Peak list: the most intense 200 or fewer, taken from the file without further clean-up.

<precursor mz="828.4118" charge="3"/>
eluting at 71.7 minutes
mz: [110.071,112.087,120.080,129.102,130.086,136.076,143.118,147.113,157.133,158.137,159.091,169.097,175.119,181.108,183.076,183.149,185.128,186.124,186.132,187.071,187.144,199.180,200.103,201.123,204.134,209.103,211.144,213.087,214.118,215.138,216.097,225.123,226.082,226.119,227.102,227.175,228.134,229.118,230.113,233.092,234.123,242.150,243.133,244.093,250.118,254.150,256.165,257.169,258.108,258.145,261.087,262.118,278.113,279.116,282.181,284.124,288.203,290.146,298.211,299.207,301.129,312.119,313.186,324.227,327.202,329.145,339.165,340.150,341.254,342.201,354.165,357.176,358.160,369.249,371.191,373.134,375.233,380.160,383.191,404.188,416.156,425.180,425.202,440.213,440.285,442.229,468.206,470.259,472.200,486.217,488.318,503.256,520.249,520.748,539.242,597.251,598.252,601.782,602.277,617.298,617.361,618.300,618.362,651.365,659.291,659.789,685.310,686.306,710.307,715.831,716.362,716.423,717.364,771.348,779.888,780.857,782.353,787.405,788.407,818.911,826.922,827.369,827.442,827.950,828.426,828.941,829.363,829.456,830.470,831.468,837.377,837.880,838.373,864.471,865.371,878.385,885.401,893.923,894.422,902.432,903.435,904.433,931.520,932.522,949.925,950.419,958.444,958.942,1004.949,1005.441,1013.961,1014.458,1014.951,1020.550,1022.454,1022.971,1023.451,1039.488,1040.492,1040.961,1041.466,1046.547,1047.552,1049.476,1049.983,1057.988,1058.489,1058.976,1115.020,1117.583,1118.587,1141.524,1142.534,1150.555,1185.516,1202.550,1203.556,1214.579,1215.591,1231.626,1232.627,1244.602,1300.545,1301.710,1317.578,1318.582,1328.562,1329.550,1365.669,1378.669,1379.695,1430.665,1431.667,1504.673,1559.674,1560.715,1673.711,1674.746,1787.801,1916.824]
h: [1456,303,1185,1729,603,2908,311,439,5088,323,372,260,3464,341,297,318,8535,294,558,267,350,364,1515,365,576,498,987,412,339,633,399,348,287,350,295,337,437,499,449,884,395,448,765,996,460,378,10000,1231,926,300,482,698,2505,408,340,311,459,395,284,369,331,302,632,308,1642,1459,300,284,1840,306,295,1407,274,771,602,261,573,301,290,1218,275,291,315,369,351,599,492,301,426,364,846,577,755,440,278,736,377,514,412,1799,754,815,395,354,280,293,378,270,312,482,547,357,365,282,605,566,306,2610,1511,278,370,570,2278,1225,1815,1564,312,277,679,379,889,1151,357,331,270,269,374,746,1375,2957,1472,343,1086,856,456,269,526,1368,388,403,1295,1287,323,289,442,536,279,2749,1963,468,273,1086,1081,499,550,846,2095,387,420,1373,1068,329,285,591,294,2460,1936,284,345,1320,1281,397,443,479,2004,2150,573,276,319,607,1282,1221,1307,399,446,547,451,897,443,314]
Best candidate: IAAIAQELNELDYHDAVNVNDR 0.99
PTMs: none
Molecular formula: C106H167N31O38
Monoisotopic mass: 2482.2088 Da
Intensity explained: 61%
Backbone bonds with an ion: 19 of 21
Order not shown by the fragments: I1-A2, N9-E10
Peaks accounted for:
| m/z | ion |
|---|---|
| 256.165 | b3+ |
| 185.128 | b2+ |
| 157.133 | a2+ |
| 175.119 | y1+ |
| 902.432 | y8+ |
| 136.076 | immonium Y |
| 1039.488 | y9+ |
| 787.405 | y7+ |
| 1202.550 | y10+ |
| 1318.582 | y11+ isotope |
| 1058.489 | y18++ isotope |
| 1317.578 | y11+ |
| 1040.492 | y9+ isotope |
| 1203.556 | y10+ isotope |
| 341.254 | a4+ |
| 617.298 | y5+ |
| 327.202 | int(AAIA) |
| 200.103 | int(AQ) |
| 788.407 | y7+ isotope |
| 903.435 | y8+ isotope |
| 329.145 | int(AQE) |
| 110.071 | immonium H |
| 357.176 | int(ELN) |
| 894.422 | y15++ isotope |
| 1431.667 | y12+ isotope |
| 1013.961 | y17-NH3++ |
| 1014.458 | y17-NH3++ isotope |
| 257.169 | b3+ isotope |
| 1430.665 | y12+ |
| 404.188 | y3+ |
| 837.880 | y14++ isotope |
| 244.093 | int(NE) |
| 258.108 | int(QE) |
| 837.377 | y14++ |
| 1057.988 | y18++ |
| 618.300 | y5+ isotope |
| 369.249 | b4+ |
| 243.133 | int(EL) |
| 520.249 | y9++ |
| 893.923 | y15++ |
| 215.138 | int(EL-CO) |
| 313.186 | int(IAQ) |
| 371.191 | int(QEL) |
| 442.229 | int(IAQE) |
| 503.256 | y4+ |
| 186.132 | b2+ isotope |
| 1049.983 | y18-NH3++ isotope |
| 716.362 | y6+ |
| 958.444 | y16++ |
| 601.782 | y10++ |
| 229.118 | int(LD) |
| 1049.476 | y18-NH3++ |
| 715.831 | y12++ |
| 949.925 | y16-NH3++ |
| 230.113 | int(QE-CO) |
| 1300.545 | y11-NH3+ |
| 520.748 | y9++ isotope |
| 228.134 | int(LN) |
| 472.200 | int(NELD) |
| 216.097 | int(NE-CO) |
| 290.146 | y2+ |
| 885.401 | y8-NH3+ |
| 201.123 | int(LD-CO) |
| 717.364 | y6+ isotope |
| 486.217 | int(ELNE) |
| 440.285 | b5+ |
| 225.123 | int(EL-H2O) |
| 904.433 | y8+ 2nd isotope |
| 214.118 | int(VN) |
| 301.129 | int(YH) |
| 158.137 | a2+ isotope |
| 1014.951 | y17-NH3++ 2nd isotope |
| 112.087 | immonium R-NH3 |
| 470.259 | int(LNEL) |
| 339.165 | int(ELN-H2O) |
| 1185.516 | y10-NH3+ |
| 186.124 | int(VN-CO) |
| 659.789 | y11++ isotope |
| 226.082 | int(NE-H2O) |
| 340.150 | int(ELD-H2O) |
| 771.348 | y13-H2O++ |
| 659.291 | y11++ |
| 416.156 | int(DYH) |
| 358.160 | int(ELD) |
| 950.419 | y16-NH3++ isotope |
| 187.071 | int(DA) |

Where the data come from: Source species: Homo sapiens. Conditions of this sample: clinical group: histologically normal; time: adult; material: heart; extract: SDS-PAGE gel protein fractionation; method: gel fractionation, LTQ Orbitrap Elite; fraction: 08. Ions fragmented via HCD.